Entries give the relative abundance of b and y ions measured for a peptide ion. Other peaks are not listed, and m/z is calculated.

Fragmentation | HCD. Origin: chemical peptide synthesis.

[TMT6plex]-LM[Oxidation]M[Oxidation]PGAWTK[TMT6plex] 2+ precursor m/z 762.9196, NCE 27
343.254:1000 <b1>
376.276:950 <y1>
444.761:70 <y6++>
477.323:500 <y2>
490.290:420 <b2>
591.796:80 <y8++>
637.325:390 <b3>
663.403:360 <y3>
734.440:130 <y4>
791.461:90 <y5>
862.436:70 <b6>
888.514:790 <y6>
1035.549:80 <y7>
1048.516:50 <b7>
1149.563:50 <b8>
1182.585:60 <y8>

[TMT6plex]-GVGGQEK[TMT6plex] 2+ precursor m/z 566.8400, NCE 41
287.192:940 <b1>
376.276:1000 <y1>
386.260:650 <b2>
500.303:210 <b4>
505.318:220 <y2>
628.362:590 <b5>
690.398:200 <y4>
747.420:810 <y5>
757.404:290 <b6>

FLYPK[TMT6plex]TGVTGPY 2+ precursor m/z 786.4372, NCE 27
182.081:20 <y1>
261.160:390 <b2>
279.134:790 <y2>
336.155:310 <y3>
424.223:80 <b3>
437.203:210 <y4>
518.805:20 <b7++>
568.339:30 <b8++>
574.829:600 <y9++>
593.293:20 <y6>
647.374:110 <b10++>
656.361:520 <y10++>
694.341:50 <y7>
712.903:30 <y11++>
878.534:100 <b5>
979.581:90 <b6>
1036.603:110 <b7>
1051.599:70 <y8>
1135.671:550 <b8>
1148.651:1000 <y9>
1236.719:340 <b9>
1293.740:390 <b10>
1311.715:210 <y10>

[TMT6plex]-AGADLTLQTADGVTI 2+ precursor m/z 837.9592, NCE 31
233.150:420 <y2>
657.377:420 <b5>
758.425:1000 <b6>
871.509:1000 <b7>
999.567:760 <b8>
1171.652:150 <b10>
1286.679:180 <b11>
1343.700:140 <b12>

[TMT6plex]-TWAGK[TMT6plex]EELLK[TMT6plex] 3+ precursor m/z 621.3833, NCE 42
331.218:830 <b1>
376.276:1000 <y1>
489.360:440 <y2>
501.810:70 <b5++>
517.297:350 <b2>
566.332:170 <b6++>
588.334:240 <b3>
602.444:370 <y3>
609.397:40 <y6++>
630.853:540 <b7++>
637.908:270 <y7++>
645.356:120 <b4>
673.426:340 <y8++>
687.395:200 <b8++>
731.486:250 <y4>
743.937:100 <b9++>
766.466:210 <y9++>
860.529:200 <y5>
1260.699:30 <b7>
1274.808:30 <y7>
1373.783:20 <b8>

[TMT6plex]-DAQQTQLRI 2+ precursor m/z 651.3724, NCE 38
132.102:30 <y1>
288.203:170 <y2>
345.197:1000 <b1>
401.287:100 <y3>
416.234:380 <b2>
529.346:70 <y4>
544.293:590 <b3>
585.825:500 <b8++>
630.393:170 <y5>
672.351:480 <b4>
758.452:110 <y6>
773.399:270 <b5>
886.510:100 <y7>
901.458:260 <b6>
957.548:490 <y8>
1014.542:100 <b7>

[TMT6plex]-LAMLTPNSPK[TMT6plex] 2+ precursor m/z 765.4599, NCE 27
343.254:710 <b1>
376.276:90 <y1>
386.232:40 <y5++>
414.291:640 <b2>
436.756:30 <y6++>
473.328:820 <y2>
545.332:680 <b3>
560.361:220 <y3>
594.336:20 <y9++>
658.416:750 <b4>
674.403:60 <y4>
759.464:840 <b5>
771.456:1000 <y5>
872.504:330 <y6>
970.559:50 <b7>
985.588:140 <y7>
1057.591:90 <b8>
1116.628:100 <y8>
1187.666:110 <y9>

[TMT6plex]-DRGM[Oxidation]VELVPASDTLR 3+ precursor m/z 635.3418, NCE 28
175.119:180 <y1>
251.153:30 <b2++>
288.203:20 <y2>
345.197:20 <b1>
353.181:20 <b4++>
380.203:270 <y7++>
389.251:280 <y3>
402.715:10 <b5++>
429.738:20 <y8++>
467.237:200 <b6++>
501.298:10 <b2>
504.278:30 <y4>
523.779:230 <b7++>
573.313:250 <b8++>
591.310:110 <y5>
600.335:50 <y11++>
621.839:10 <b9++>
657.358:20 <b10++>
662.347:130 <y6>
758.387:80 <b12++>
759.400:1000 <y7>
808.911:20 <b13++>
858.468:80 <y8>
865.453:30 <b14++>
933.466:40 <b6>
971.552:70 <y9>
1046.550:50 <b7>
1100.595:30 <y10>
1145.619:60 <b8>
1199.663:20 <y11>

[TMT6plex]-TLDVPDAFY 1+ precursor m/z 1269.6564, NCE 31
331.218:50 <b1>
444.302:50 <b2>
559.329:1000 <b3>
612.266:40 <y5>
658.397:370 <b4>
755.450:20 <b5>
870.477:180 <b6>
941.514:70 <b7>
1088.583:40 <b8>

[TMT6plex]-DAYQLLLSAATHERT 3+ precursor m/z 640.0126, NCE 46
271.638:50 <y4++>
276.167:110 <y2>
322.162:20 <y5++>
345.197:150 <b1>
405.209:60 <y3>
416.234:550 <b2>
542.268:100 <y4>
579.298:670 <b3>
643.316:60 <y5>
707.356:1000 <b4>
714.353:80 <y6>
785.390:70 <y7>
820.440:320 <b5>
872.422:170 <y8>
933.524:50 <b6>
985.506:90 <y9>
1098.590:20 <y10>

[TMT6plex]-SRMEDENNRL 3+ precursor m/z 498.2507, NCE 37
132.102:50 <y1>
237.155:230 <b2++>
317.202:80 <b1>
367.197:200 <b4++>
402.246:100 <y3>
424.710:1000 <b5++>
489.232:250 <b6++>
516.289:270 <y4>
546.253:400 <b7++>
603.275:210 <b8++>
645.331:430 <y5>
760.358:300 <y6>
889.401:100 <y7>
1020.441:90 <y8>

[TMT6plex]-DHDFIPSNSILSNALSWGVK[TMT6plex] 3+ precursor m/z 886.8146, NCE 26
376.276:428 <y1>
475.344:214 <y2>
532.366:786 <y3>
621.801:286 <b9++>
678.343:143 <b10++>
718.445:500 <y4>
734.885:286 <b11++>
744.351:71 <b4>
778.401:143 <b12++>
805.477:786 <y5>
835.423:143 <b13++>
857.435:786 <b5>
870.941:1000 <b14++>
901.504:71 <y15++>
918.561:428 <y6>
927.483:286 <b15++>
970.999:143 <b16++>
989.598:143 <y7>
1092.550:71 <b18++>
1103.641:143 <y8>
1190.673:214 <y9>
1303.757:143 <y10>

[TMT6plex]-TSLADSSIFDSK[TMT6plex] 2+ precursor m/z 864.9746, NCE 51
331.218:830 <b1>
376.276:190 <y1>
418.250:1000 <b2>
463.308:370 <y2>
531.334:350 <b3>
578.335:60 <y3>
602.371:160 <b4>
717.398:520 <b5>
725.403:60 <y4>
804.430:110 <b6>
891.462:30 <b7>

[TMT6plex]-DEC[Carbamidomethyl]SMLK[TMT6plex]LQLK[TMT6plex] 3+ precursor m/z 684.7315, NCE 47
345.197:790 <b1>
376.276:1000 <y1>
474.240:460 <b2>
489.360:300 <y2>
617.418:170 <y3>
634.270:350 <b3>
661.846:100 <b7++>
721.302:500 <b4>
730.502:140 <y4>
852.343:400 <b5>
965.427:220 <b6>